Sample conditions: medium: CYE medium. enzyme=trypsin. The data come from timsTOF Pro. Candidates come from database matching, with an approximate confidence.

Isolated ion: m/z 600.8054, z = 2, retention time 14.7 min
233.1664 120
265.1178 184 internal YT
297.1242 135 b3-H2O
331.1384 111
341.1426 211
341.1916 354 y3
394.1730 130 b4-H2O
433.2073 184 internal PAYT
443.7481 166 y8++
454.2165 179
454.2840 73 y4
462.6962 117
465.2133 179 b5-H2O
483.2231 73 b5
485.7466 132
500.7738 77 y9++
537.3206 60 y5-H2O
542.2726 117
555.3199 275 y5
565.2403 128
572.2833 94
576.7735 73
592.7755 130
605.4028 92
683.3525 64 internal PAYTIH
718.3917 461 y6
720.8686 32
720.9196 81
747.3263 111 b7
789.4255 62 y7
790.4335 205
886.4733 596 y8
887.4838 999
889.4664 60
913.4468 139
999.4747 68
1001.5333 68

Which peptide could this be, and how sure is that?
EANPAYTIHGK, 0.99